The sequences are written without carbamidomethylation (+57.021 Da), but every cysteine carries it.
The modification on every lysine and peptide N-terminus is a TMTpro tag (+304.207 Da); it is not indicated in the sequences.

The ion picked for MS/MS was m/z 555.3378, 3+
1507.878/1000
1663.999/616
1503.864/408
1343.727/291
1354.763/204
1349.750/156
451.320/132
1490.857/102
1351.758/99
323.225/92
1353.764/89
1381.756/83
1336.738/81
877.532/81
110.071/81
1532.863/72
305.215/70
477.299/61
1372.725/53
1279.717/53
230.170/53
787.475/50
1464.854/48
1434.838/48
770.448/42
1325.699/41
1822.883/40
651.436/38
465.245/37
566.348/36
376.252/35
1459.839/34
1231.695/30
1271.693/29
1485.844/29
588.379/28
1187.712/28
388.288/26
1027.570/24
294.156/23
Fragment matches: 305.215 (intact tag) | 376.252 (b1) | 451.320 (y1) | 477.299 (b2) | 651.436 (y3) | 770.448 (b5-NH3) | 787.475 (b5) | 877.532 (y5) | 1187.712 (y8) | 1663.999 (precursor)
Call: ATPGRPETVK
Estimated confidence: high
Formula: C61[13C]14H128N16[15N]4O21
Mass error: +0.1 ppm
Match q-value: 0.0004

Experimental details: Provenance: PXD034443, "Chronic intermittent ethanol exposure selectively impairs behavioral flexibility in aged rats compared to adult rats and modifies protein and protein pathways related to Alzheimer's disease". The sample derives from Rattus norvegicus. The sample: material: hippocampus; time: young adult (8 weeks old at start); tmt mix: ethanol gavage and water gavage rats; fraction: 4. The protein sample was treated with trypsin for digestion. Tandem mass spectra were obtained on Q Exactive HF.